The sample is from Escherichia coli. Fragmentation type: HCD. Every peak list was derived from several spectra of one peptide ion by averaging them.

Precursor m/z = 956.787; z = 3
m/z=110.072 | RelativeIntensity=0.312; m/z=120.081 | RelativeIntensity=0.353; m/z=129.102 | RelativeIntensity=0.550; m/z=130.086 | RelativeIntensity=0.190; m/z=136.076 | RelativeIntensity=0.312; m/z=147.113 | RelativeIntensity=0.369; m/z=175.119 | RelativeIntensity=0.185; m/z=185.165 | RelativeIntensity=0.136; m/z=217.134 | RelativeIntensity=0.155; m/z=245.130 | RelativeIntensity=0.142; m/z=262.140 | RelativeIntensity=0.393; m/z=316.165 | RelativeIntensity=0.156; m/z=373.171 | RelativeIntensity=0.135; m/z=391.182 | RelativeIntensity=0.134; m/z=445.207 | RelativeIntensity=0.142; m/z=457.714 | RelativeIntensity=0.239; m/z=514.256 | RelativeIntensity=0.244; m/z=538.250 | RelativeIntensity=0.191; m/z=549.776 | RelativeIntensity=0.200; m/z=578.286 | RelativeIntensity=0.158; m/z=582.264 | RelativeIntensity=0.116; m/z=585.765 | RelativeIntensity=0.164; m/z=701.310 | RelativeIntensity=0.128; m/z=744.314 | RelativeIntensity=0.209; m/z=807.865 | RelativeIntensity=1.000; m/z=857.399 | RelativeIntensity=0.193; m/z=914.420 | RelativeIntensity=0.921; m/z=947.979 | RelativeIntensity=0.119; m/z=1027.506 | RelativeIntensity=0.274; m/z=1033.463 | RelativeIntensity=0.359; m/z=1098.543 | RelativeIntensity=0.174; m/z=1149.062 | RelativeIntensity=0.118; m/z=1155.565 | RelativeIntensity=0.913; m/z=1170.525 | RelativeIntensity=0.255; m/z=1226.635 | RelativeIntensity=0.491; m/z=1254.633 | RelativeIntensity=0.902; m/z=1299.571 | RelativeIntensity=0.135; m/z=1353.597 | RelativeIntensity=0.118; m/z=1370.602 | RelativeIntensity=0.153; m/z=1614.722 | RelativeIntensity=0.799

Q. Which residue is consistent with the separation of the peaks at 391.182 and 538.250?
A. Here the gap is 147.068, a match for phenylalanine (F) with its residue mass of 147.068.

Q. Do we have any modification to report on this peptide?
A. Modifications to report: none.

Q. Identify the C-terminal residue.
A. K = lysine.

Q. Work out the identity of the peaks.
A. 110.072 is immonium H, 120.081 is immonium F, 129.102 is y(1)-H2O, 130.086 is y(1)-NH3, 136.076 is immonium Y, 147.113 is y(1), 217.134 is internal-PF-CO, 245.130 is internal-PF, 262.140 is y(2), 316.165 is internal-PFA, 373.171 is y(3)-H2O, 391.182 is y(3), 445.207 is internal-PFAE, 457.714 is b(8) 2+, 514.256 is b(9) 2+, 538.250 is y(4), 549.776 is b(10) 2+, 578.286 is b(11) 2+, 582.264 is internal-PFAEH, 585.765 is y(9) 2+, 701.310 is y(5), 744.314 is b(6), 807.865 is y(13) 2+, 857.399 is b(7), 914.420 is b(8), 1027.506 is b(9), 1033.463 is y(8), 1098.543 is b(10), 1155.565 is b(11), 1170.525 is y(9), 1226.635 is a(12), 1254.633 is b(12), 1299.571 is y(10), 1370.602 is y(11), 1614.722 is y(13)

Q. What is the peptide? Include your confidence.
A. REAEEELGIAGVPFAEHGQFYFEDK
Estimated probability: 0.99
Next best: none close

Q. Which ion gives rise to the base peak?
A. The peak at m/z 807.865 belongs to y(13) 2+, i.e. the last 13 residues (PFAEHGQFYFEDK), charge 2+.

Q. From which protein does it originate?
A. Uncharacterized Nudix hydrolase YfcD (yfcD, P65556), residues 87 to 111.

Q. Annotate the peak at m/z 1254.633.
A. m/z 1254.633 = b(12); the first 12 residues (REAEEELGIAGV), charge 1+.

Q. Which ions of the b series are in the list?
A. b6, b7, b8, b9, b10, b11 and b12.